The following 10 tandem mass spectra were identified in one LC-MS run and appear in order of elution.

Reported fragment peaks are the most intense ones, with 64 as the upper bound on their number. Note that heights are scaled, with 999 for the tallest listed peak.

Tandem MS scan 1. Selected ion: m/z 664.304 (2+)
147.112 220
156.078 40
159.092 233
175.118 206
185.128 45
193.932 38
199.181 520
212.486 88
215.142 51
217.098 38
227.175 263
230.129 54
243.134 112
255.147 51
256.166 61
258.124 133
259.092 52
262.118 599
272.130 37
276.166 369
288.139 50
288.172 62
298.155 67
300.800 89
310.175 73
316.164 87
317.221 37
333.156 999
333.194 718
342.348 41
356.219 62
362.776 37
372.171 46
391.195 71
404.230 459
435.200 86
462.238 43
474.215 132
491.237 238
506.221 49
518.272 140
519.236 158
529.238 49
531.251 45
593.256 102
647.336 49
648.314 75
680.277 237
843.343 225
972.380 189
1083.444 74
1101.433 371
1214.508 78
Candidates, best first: {"LLEEYSSDDTR": 0.99}
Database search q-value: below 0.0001 | Source protein: Utrophin (Utrn, G3V7L1) | Observed mass: 1326.593 Da
What each peak is:
147.112 220 n/a
156.078 40 n/a
159.092 233 n/a
175.118 206 y1
185.128 45 n/a
193.932 38 n/a
199.181 520 a2
212.486 88 n/a
215.142 51 n/a
217.098 38 n/a
227.175 263 b2
230.129 54 n/a
243.134 112 n/a
255.147 51 n/a
256.166 61 n/a
258.124 133 n/a
259.092 52 n/a
262.118 599 n/a
272.130 37 n/a
276.166 369 y2
288.139 50 n/a
288.172 62 n/a
298.155 67 n/a
300.800 89 n/a
310.175 73 n/a
316.164 87 n/a
317.221 37 n/a
333.156 999 n/a
333.194 718 n/a
342.348 41 n/a
356.219 62 b3
362.776 37 n/a
372.171 46 n/a
391.195 71 y3
404.230 459 n/a
435.200 86 n/a
462.238 43 n/a
474.215 132 n/a
491.237 238 n/a
506.221 49 y4
518.272 140 n/a
519.236 158 n/a
529.238 49 n/a
531.251 45 n/a
593.256 102 y5
647.336 49 n/a
648.314 75 b5
680.277 237 y6
843.343 225 y7
972.380 189 y8
1083.444 74 y9-H2O
1101.433 371 y9
1214.508 78 y10

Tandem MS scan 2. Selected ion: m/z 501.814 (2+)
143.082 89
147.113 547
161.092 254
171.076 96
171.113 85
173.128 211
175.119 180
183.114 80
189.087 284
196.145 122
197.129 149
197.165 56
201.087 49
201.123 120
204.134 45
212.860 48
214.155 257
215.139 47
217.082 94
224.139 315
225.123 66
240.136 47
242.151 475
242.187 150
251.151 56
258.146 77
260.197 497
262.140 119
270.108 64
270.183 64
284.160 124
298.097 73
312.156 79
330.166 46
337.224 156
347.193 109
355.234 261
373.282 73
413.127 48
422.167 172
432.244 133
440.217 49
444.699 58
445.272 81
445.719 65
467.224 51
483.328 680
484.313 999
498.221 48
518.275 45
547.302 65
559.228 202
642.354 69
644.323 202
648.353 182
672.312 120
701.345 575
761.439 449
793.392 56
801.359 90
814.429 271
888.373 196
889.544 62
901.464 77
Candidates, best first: {"IKLTSIAEK": 0.99}
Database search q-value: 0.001 | Source protein: Histidine ammonia-lyase (Hal, P21213) | Observed mass: 1001.613 Da
What each peak is:
143.082 89 n/a
147.113 547 y1
161.092 254 n/a
171.076 96 n/a
171.113 85 n/a
173.128 211 n/a
175.119 180 n/a
183.114 80 n/a
189.087 284 n/a
196.145 122 n/a
197.129 149 n/a
197.165 56 n/a
201.087 49 n/a
201.123 120 n/a
204.134 45 n/a
212.860 48 n/a
214.155 257 n/a
215.139 47 n/a
217.082 94 n/a
224.139 315 n/a
225.123 66 n/a
240.136 47 n/a
242.151 475 n/a
242.187 150 b2
251.151 56 n/a
258.146 77 y2-H2O
260.197 497 n/a
262.140 119 n/a
270.108 64 n/a
270.183 64 n/a
284.160 124 n/a
298.097 73 n/a
312.156 79 n/a
330.166 46 y3-NH3
337.224 156 n/a
347.193 109 y3
355.234 261 b7-H2O²⁺
373.282 73 n/a
413.127 48 n/a
422.167 172 n/a
432.244 133 n/a
440.217 49 n/a
444.699 58 n/a
445.272 81 y8²⁺
445.719 65 n/a
467.224 51 n/a
483.328 680 n/a
484.313 999 n/a
498.221 48 n/a
518.275 45 n/a
547.302 65 y5
559.228 202 n/a
642.354 69 n/a
644.323 202 n/a
648.353 182 y6
672.312 120 n/a
701.345 575 n/a
761.439 449 y7
793.392 56 n/a
801.359 90 n/a
814.429 271 n/a
888.373 196 n/a
889.544 62 y8
901.464 77 n/a

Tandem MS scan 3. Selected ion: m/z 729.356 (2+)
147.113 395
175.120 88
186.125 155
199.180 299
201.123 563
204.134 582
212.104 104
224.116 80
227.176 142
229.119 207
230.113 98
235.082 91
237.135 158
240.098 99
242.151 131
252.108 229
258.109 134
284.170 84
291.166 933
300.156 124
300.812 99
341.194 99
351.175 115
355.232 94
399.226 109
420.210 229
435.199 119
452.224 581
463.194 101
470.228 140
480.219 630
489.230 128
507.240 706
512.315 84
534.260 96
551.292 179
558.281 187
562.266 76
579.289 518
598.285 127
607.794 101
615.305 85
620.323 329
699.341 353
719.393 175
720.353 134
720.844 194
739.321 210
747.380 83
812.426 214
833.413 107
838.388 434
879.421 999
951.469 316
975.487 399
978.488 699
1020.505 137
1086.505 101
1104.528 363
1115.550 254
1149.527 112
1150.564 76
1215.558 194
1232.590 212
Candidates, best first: {"DLNHVC[Carbamidomethyl]VISESGK": 0.99}
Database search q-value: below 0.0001 | Observed mass: 1456.697 Da
What each peak is:
147.113 395 y1
175.120 88 n/a
186.125 155 y2-H2O
199.180 299 n/a
201.123 563 a2
204.134 582 y2
212.104 104 n/a
224.116 80 NH-CO internal
227.176 142 n/a
229.119 207 b2
230.113 98 n/a
235.082 91 n/a
237.135 158 HV internal
240.098 99 n/a
242.151 131 n/a
252.108 229 NH internal
258.109 134 n/a
284.170 84 n/a
291.166 933 y3
300.156 124 n/a
300.812 99 n/a
341.194 99 n/a
351.175 115 NHV internal
355.232 94 n/a
399.226 109 n/a
420.210 229 y4
435.199 119 n/a
452.224 581 a4
463.194 101 b4-NH3
470.228 140 n/a
480.219 630 b4
489.230 128 y5-H2O
507.240 706 y5
512.315 84 n/a
534.260 96 n/a
551.292 179 a5
558.281 187 y10²⁺
562.266 76 b5-NH3
579.289 518 b5
598.285 127 n/a
607.794 101 n/a
615.305 85 y11²⁺
620.323 329 y6
699.341 353 n/a
719.393 175 y7
720.353 134 parent-H2O²⁺
720.844 194 parent-NH3²⁺
739.321 210 b6
747.380 83 n/a
812.426 214 n/a
833.413 107 n/a
838.388 434 b7
879.421 999 y8
951.469 316 b8
975.487 399 n/a
978.488 699 y9
1020.505 137 b9-H2O
1086.505 101 n/a
1104.528 363 n/a
1115.550 254 y10
1149.527 112 b10-H2O
1150.564 76 n/a
1215.558 194 n/a
1232.590 212 n/a
Probable co-eluting peptide: ILQEYITQEGHK [z=2] - b2 227.176, y2 284.170, y3 341.194, b3 355.232, y6 699.341, y7 812.426, y8 975.487, y9 1104.528, y10 1232.590

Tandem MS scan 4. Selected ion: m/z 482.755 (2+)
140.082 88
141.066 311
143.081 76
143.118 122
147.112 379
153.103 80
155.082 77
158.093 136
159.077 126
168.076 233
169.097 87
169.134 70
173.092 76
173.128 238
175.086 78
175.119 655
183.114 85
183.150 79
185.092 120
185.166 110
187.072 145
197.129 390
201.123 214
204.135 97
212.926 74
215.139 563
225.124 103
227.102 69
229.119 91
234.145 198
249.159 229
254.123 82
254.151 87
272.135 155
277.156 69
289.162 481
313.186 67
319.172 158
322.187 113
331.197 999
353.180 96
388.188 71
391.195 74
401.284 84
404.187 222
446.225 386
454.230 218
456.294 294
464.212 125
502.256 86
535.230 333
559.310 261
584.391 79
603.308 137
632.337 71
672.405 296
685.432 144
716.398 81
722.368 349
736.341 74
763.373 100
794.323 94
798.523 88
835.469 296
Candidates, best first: {"ELYIDPSK": 0.99}
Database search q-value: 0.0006 | Source protein: Negative regulator of ubiquitin-like proteins 1 (Nub1, A0ABK0LZ87) | Observed mass: 963.495 Da
What each peak is:
140.082 88 n/a
141.066 311 n/a
143.081 76 n/a
143.118 122 n/a
147.112 379 y1
153.103 80 n/a
155.082 77 n/a
158.093 136 n/a
159.077 126 n/a
168.076 233 n/a
169.097 87 n/a
169.134 70 n/a
173.092 76 n/a
173.128 238 n/a
175.086 78 n/a
175.119 655 n/a
183.114 85 n/a
183.150 79 n/a
185.092 120 n/a
185.166 110 n/a
187.072 145 n/a
197.129 390 n/a
201.123 214 n/a
204.135 97 n/a
212.926 74 n/a
215.139 563 a2
225.124 103 b2-H2O
227.102 69 n/a
229.119 91 n/a
234.145 198 y2
249.159 229 n/a
254.123 82 n/a
254.151 87 n/a
272.135 155 n/a
277.156 69 n/a
289.162 481 n/a
313.186 67 y3-H2O
319.172 158 n/a
322.187 113 n/a
331.197 999 y3
353.180 96 y6-NH3²⁺
388.188 71 b3-H2O
391.195 74 n/a
401.284 84 n/a
404.187 222 n/a
446.225 386 y4
454.230 218 n/a
456.294 294 n/a
464.212 125 n/a
502.256 86 n/a
535.230 333 n/a
559.310 261 y5
584.391 79 n/a
603.308 137 n/a
632.337 71 n/a
672.405 296 n/a
685.432 144 n/a
716.398 81 n/a
722.368 349 y6
736.341 74 n/a
763.373 100 n/a
794.323 94 n/a
798.523 88 n/a
835.469 296 n/a

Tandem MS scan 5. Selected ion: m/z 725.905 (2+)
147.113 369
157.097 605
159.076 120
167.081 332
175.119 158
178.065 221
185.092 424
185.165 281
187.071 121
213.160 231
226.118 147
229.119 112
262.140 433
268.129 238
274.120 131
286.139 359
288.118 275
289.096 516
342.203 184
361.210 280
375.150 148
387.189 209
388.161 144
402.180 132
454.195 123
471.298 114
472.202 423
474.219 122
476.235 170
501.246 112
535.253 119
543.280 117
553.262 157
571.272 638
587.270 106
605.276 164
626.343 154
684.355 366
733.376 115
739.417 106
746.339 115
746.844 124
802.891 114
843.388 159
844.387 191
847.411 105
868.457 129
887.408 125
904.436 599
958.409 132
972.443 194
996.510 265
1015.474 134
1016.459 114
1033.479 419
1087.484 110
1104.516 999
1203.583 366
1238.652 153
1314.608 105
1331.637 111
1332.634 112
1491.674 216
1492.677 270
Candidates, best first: {"LVEIQELHQSVR": 0.90}
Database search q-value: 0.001 | Source protein: Coiled-coil domain-containing protein 22 (Ccdc22, P86182) | Observed mass: 1449.795 Da
What each peak is:
147.113 369 n/a
157.097 605 n/a
159.076 120 n/a
167.081 332 n/a
175.119 158 y1
178.065 221 n/a
185.092 424 n/a
185.165 281 a2
187.071 121 n/a
213.160 231 b2
226.118 147 n/a
229.119 112 n/a
262.140 433 n/a
268.129 238 n/a
274.120 131 n/a
286.139 359 n/a
288.118 275 n/a
289.096 516 n/a
342.203 184 b3
361.210 280 y6-H2O²⁺
375.150 148 n/a
387.189 209 n/a
388.161 144 n/a
402.180 132 n/a
454.195 123 n/a
471.298 114 n/a
472.202 423 n/a
474.219 122 n/a
476.235 170 n/a
501.246 112 n/a
535.253 119 n/a
543.280 117 n/a
553.262 157 n/a
571.272 638 n/a
587.270 106 n/a
605.276 164 n/a
626.343 154 y5
684.355 366 n/a
733.376 115 n/a
739.417 106 y6
746.339 115 n/a
746.844 124 n/a
802.891 114 n/a
843.388 159 n/a
844.387 191 n/a
847.411 105 n/a
868.457 129 y7
887.408 125 n/a
904.436 599 n/a
958.409 132 n/a
972.443 194 n/a
996.510 265 y8
1015.474 134 n/a
1016.459 114 n/a
1033.479 419 n/a
1087.484 110 n/a
1104.516 999 n/a
1203.583 366 n/a
1238.652 153 y10
1314.608 105 n/a
1331.637 111 n/a
1332.634 112 n/a
1491.674 216 n/a
1492.677 270 n/a

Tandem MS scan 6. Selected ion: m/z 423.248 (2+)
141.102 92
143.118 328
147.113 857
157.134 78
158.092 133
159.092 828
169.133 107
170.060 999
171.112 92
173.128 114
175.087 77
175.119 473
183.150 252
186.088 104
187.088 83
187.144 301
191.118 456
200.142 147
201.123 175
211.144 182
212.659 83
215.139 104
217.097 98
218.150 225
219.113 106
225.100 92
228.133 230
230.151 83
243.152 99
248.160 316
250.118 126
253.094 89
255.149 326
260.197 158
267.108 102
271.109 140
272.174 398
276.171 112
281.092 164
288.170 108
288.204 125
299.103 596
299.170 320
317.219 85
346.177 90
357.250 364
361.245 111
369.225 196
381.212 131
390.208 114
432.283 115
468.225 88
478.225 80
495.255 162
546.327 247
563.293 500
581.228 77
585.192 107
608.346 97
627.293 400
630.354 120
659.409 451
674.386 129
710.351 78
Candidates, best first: {"WLNALTK": 0.99}
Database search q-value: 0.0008 | Source protein: Kinesin family member 13B (Kif13b, A0ABK0LK29) | Observed mass: 844.481 Da
What each peak is:
141.102 92 n/a
143.118 328 n/a
147.113 857 y1
157.134 78 n/a
158.092 133 n/a
159.092 828 imm W
169.133 107 n/a
170.060 999 n/a
171.112 92 n/a
173.128 114 n/a
175.087 77 n/a
175.119 473 n/a
183.150 252 n/a
186.088 104 n/a
187.088 83 n/a
187.144 301 n/a
191.118 456 n/a
200.142 147 n/a
201.123 175 n/a
211.144 182 n/a
212.659 83 n/a
215.139 104 n/a
217.097 98 n/a
218.150 225 n/a
219.113 106 n/a
225.100 92 n/a
228.133 230 n/a
230.151 83 y2-H2O
243.152 99 n/a
248.160 316 y2
250.118 126 n/a
253.094 89 n/a
255.149 326 n/a
260.197 158 n/a
267.108 102 n/a
271.109 140 n/a
272.174 398 a2
276.171 112 n/a
281.092 164 n/a
288.170 108 n/a
288.204 125 n/a
299.103 596 n/a
299.170 320 LNA internal
317.219 85 n/a
346.177 90 n/a
357.250 364 n/a
361.245 111 y3
369.225 196 n/a
381.212 131 n/a
390.208 114 n/a
432.283 115 y4
468.225 88 b4-NH3
478.225 80 n/a
495.255 162 n/a
546.327 247 y5
563.293 500 n/a
581.228 77 n/a
585.192 107 n/a
608.346 97 n/a
627.293 400 n/a
630.354 120 n/a
659.409 451 y6
674.386 129 n/a
710.351 78 n/a

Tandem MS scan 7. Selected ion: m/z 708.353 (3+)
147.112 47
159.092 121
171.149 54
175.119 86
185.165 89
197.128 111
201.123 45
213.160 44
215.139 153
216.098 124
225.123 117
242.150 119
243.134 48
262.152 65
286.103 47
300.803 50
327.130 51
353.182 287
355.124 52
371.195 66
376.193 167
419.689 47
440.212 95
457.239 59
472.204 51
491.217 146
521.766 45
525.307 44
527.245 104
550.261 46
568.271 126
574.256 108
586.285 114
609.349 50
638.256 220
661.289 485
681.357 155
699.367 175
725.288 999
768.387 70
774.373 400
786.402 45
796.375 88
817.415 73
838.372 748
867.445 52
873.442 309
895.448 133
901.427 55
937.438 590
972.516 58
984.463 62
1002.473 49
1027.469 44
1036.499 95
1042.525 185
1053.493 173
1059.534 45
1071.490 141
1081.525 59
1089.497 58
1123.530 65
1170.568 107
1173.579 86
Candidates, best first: {"C[Carbamidomethyl]RPPDAVVWPQNVDQVSR": 0.90}
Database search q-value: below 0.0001 | Source protein: D-lactate dehydrogenase (cytochrome) (Ldhd, Q7TPJ4) | Observed mass: 2122.037 Da
What each peak is:
147.112 47 n/a
159.092 121 imm W
171.149 54 n/a
175.119 86 y1
185.165 89 n/a
197.128 111 n/a
201.123 45 n/a
213.160 44 n/a
215.139 153 n/a
216.098 124 n/a
225.123 117 n/a
242.150 119 n/a
243.134 48 n/a
262.152 65 y2
286.103 47 n/a
300.803 50 n/a
327.130 51 n/a
353.182 287 n/a
355.124 52 n/a
371.195 66 n/a
376.193 167 n/a
419.689 47 n/a
440.212 95 n/a
457.239 59 n/a
472.204 51 n/a
491.217 146 n/a
521.766 45 y9²⁺
525.307 44 n/a
527.245 104 n/a
550.261 46 n/a
568.271 126 n/a
574.256 108 n/a
586.285 114 y5-H2O
609.349 50 n/a
638.256 220 n/a
661.289 485 n/a
681.357 155 n/a
699.367 175 n/a
725.288 999 n/a
768.387 70 a7
774.373 400 n/a
786.402 45 n/a
796.375 88 b7
817.415 73 y7
838.372 748 n/a
867.445 52 a8
873.442 309 n/a
895.448 133 b8
901.427 55 n/a
937.438 590 n/a
972.516 58 n/a
984.463 62 n/a
1002.473 49 n/a
1027.469 44 n/a
1036.499 95 n/a
1042.525 185 y9
1053.493 173 n/a
1059.534 45 n/a
1071.490 141 n/a
1081.525 59 b9
1089.497 58 n/a
1123.530 65 n/a
1170.568 107 n/a
1173.579 86 n/a
Probable co-eluting peptide: ELQSQISDTSVVLSM[Oxidation]DNSR [z=3] - b2 243.134, b3 371.195, y3 376.193, y5 638.256, b6 699.367, y6 725.288, b7 786.402, y7 838.372, b8 901.427, y8 937.438, b9 1002.473

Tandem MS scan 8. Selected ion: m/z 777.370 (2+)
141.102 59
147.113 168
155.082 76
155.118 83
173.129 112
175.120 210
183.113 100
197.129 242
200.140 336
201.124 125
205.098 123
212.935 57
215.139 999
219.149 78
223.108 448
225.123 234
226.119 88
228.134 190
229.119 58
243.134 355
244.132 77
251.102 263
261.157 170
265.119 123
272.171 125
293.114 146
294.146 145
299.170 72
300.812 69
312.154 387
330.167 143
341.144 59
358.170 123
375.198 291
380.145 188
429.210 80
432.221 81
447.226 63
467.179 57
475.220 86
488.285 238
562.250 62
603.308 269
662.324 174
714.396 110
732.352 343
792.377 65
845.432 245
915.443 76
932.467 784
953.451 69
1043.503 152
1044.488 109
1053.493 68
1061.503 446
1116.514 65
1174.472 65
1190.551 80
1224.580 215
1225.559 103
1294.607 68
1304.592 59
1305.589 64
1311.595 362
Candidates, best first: {"ELSYESLEDLNNK": 0.99}
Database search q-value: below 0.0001 | Observed mass: 1552.725 Da
What each peak is:
141.102 59 n/a
147.113 168 y1
155.082 76 n/a
155.118 83 n/a
173.129 112 LS-CO internal
175.120 210 n/a
183.113 100 LS-H2O internal
197.129 242 n/a
200.140 336 LN-CO internal
201.124 125 LS internal
205.098 123 n/a
212.935 57 n/a
215.139 999 a2
219.149 78 n/a
223.108 448 SY-CO internal
225.123 234 b2-H2O
226.119 88 n/a
228.134 190 LN internal
229.119 58 DL internal
243.134 355 b2
244.132 77 y2-NH3
251.102 263 SY internal
261.157 170 y2
265.119 123 YE-CO internal
272.171 125 n/a
293.114 146 YE internal
294.146 145 n/a
299.170 72 n/a
300.812 69 n/a
312.154 387 b3-H2O
330.167 143 b3
341.144 59 n/a
358.170 123 y3-NH3
375.198 291 y3
380.145 188 SYE internal
429.210 80 n/a
432.221 81 n/a
447.226 63 n/a
467.179 57 SYES internal
475.220 86 b4-H2O
488.285 238 y4
562.250 62 n/a
603.308 269 y5
662.324 174 n/a
714.396 110 n/a
732.352 343 y6
792.377 65 n/a
845.432 245 y7
915.443 76 y8-NH3
932.467 784 y8
953.451 69 n/a
1043.503 152 y9-H2O
1044.488 109 y9-NH3
1053.493 68 n/a
1061.503 446 y9
1116.514 65 n/a
1174.472 65 n/a
1190.551 80 n/a
1224.580 215 y10
1225.559 103 n/a
1294.607 68 n/a
1304.592 59 n/a
1305.589 64 n/a
1311.595 362 y11

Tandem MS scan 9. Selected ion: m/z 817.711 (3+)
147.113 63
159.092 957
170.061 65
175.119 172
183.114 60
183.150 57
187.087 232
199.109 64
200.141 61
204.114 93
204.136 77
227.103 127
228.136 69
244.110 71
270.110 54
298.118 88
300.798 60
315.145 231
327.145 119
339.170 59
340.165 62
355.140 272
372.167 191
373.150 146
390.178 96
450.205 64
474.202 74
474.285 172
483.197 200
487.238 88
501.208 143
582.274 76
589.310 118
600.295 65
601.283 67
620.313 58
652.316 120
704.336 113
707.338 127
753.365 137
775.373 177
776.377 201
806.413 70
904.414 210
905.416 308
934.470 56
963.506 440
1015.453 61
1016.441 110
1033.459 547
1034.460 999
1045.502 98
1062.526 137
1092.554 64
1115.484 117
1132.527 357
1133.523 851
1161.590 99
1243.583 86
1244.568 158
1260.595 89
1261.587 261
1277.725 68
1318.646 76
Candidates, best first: {"EHGHSNWLGDPEEPLTGFSWR": 0.90}
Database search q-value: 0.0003 | Observed mass: 2450.111 Da
What each peak is:
147.113 63 n/a
159.092 957 imm W
170.061 65 n/a
175.119 172 y1
183.114 60 n/a
183.150 57 n/a
187.087 232 n/a
199.109 64 n/a
200.141 61 n/a
204.114 93 n/a
204.136 77 n/a
227.103 127 n/a
228.136 69 n/a
244.110 71 n/a
270.110 54 GDP internal
298.118 88 n/a
300.798 60 n/a
315.145 231 n/a
327.145 119 n/a
339.170 59 n/a
340.165 62 n/a
355.140 272 n/a
372.167 191 n/a
373.150 146 n/a
390.178 96 n/a
450.205 64 n/a
474.202 74 n/a
474.285 172 n/a
483.197 200 n/a
487.238 88 n/a
501.208 143 b9-NH3²⁺
582.274 76 n/a
589.310 118 n/a
600.295 65 n/a
601.283 67 n/a
620.313 58 n/a
652.316 120 y5
704.336 113 n/a
707.338 127 n/a
753.365 137 y6
775.373 177 n/a
776.377 201 n/a
806.413 70 n/a
904.414 210 n/a
905.416 308 n/a
934.470 56 n/a
963.506 440 y8
1015.453 61 n/a
1016.441 110 n/a
1033.459 547 n/a
1034.460 999 n/a
1045.502 98 n/a
1062.526 137 n/a
1092.554 64 y9
1115.484 117 b10-H2O
1132.527 357 n/a
1133.523 851 n/a
1161.590 99 n/a
1243.583 86 n/a
1244.568 158 n/a
1260.595 89 n/a
1261.587 261 n/a
1277.725 68 n/a
1318.646 76 y11

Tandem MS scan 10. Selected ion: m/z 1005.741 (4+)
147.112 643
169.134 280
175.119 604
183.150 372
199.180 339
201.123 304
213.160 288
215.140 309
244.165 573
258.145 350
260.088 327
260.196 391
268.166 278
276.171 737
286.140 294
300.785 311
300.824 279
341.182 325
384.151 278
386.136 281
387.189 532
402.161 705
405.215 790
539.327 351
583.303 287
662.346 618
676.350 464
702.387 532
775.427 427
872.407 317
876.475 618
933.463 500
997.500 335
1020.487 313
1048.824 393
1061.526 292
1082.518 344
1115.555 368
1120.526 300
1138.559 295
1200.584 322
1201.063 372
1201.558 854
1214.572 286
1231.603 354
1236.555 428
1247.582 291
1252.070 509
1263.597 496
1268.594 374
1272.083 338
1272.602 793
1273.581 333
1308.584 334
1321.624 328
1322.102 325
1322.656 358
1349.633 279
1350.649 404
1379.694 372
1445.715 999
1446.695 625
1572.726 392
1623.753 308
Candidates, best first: {"FKETGVITPEEFVAAGDHLVHHC[Carbamidomethyl]PTWQWATGEELK": 0.99}
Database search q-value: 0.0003 | Source protein: Ubiquitin-like-conjugating enzyme ATG3 (Atg3, Q6AZ50) | Observed mass: 4018.935 Da
What each peak is:
147.112 643 y1
169.134 280 n/a
175.119 604 n/a
183.150 372 n/a
199.180 339 n/a
201.123 304 n/a
213.160 288 VI internal
215.140 309 IT internal
244.165 573 n/a
258.145 350 KE internal
260.088 327 n/a
260.196 391 y2
268.166 278 n/a
276.171 737 b2
286.140 294 n/a
300.785 311 n/a
300.824 279 n/a
341.182 325 n/a
384.151 278 n/a
386.136 281 n/a
387.189 532 ETGV internal
402.161 705 n/a
405.215 790 b3
539.327 351 n/a
583.303 287 n/a
662.346 618 b6
676.350 464 y6
702.387 532 n/a
775.427 427 b7
872.407 317 n/a
876.475 618 b8
933.463 500 y8
997.500 335 n/a
1020.487 313 n/a
1048.824 393 y27³⁺
1061.526 292 y9
1082.518 344 y28³⁺
1115.555 368 b29³⁺
1120.526 300 n/a
1138.559 295 n/a
1200.584 322 n/a
1201.063 372 y20²⁺
1201.558 854 y20²⁺ isotope
1214.572 286 b11-NH3
1231.603 354 b11
1236.555 428 y21²⁺
1247.582 291 y10
1252.070 509 n/a
1263.597 496 y22-NH3²⁺
1268.594 374 n/a
1272.083 338 y22²⁺
1272.602 793 n/a
1273.581 333 n/a
1308.584 334 n/a
1321.624 328 y23²⁺
1322.102 325 n/a
1322.656 358 n/a
1349.633 279 n/a
1350.649 404 n/a
1379.694 372 n/a
1445.715 999 y12
1446.695 625 n/a
1572.726 392 y27²⁺
1623.753 308 n/a

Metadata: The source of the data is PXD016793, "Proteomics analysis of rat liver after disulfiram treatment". The sample was prepared from Rattus norvegicus. The sample: strain: Sprague-Dawley; material: liver; treatment: disulfiram; dose: 100 mg/kg body weight; medium: standard diet; time: 12 weeks. The proteins had been digested by trypsin. Run on Q Exactive, fragmented with HCD.